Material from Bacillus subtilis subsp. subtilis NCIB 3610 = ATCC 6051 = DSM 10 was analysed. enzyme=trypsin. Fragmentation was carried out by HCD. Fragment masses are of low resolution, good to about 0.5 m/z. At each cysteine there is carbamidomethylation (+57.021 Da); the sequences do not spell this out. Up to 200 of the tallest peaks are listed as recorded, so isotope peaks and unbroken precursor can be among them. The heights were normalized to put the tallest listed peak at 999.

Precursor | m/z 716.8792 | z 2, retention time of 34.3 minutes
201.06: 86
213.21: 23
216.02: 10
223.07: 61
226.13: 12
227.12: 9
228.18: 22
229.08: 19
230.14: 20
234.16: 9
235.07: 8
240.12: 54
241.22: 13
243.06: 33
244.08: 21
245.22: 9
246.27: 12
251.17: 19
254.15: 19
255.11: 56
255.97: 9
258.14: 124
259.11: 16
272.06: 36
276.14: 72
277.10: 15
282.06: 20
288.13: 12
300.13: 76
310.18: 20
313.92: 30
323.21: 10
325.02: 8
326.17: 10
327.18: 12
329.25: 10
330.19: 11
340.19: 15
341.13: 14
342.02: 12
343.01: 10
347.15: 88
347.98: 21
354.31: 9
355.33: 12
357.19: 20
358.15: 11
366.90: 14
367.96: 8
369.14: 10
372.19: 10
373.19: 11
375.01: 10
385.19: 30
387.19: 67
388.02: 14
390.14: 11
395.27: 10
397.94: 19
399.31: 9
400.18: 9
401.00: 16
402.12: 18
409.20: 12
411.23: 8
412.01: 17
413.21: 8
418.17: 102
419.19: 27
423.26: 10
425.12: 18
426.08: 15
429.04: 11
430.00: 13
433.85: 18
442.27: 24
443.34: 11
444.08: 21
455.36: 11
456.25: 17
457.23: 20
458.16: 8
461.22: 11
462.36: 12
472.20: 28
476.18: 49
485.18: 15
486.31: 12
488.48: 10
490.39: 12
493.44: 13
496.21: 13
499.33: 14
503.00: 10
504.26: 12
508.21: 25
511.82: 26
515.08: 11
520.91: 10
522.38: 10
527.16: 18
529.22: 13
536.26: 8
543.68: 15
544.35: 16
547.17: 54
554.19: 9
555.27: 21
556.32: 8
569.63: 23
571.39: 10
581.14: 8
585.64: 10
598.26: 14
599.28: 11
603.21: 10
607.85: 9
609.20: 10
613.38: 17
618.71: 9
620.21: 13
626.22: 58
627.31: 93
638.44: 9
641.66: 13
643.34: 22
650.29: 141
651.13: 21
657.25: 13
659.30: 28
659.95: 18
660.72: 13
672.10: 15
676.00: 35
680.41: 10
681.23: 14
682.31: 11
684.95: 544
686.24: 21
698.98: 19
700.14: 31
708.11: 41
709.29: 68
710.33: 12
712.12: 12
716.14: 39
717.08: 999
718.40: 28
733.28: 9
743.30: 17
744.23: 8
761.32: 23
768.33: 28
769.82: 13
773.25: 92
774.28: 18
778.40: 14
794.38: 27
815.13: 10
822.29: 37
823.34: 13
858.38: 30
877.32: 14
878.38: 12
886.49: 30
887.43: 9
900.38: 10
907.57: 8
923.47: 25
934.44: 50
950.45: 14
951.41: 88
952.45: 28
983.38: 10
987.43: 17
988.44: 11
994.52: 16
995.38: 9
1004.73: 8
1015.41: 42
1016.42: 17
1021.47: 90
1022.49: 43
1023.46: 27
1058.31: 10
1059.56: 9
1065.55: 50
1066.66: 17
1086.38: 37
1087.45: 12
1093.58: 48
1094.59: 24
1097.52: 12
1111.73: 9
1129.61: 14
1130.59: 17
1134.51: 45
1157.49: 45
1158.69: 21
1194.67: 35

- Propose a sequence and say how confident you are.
  #1 DRIGLAM[+15.9949]IEAAEK [very strong, 99%]

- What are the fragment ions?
  650.29: y12-18^2
258.14: y2-18
418.17: y4
773.25: b7
347.15: y3
276.14: y2
387.19: b7^2
626.22: b6
255.11: b2-17
547.17: y5
1157.49: b11
1015.41: b9
272.06: b2
385.19: b3
886.49: b8
419.19: y4+i
442.27: b4
555.27: b5
357.19: a3
254.15: b2-18
425.12: b4-17
774.28: b7+i
1016.42: b9+i
529.22: y5-18
887.43: b8+i
556.32: b5+i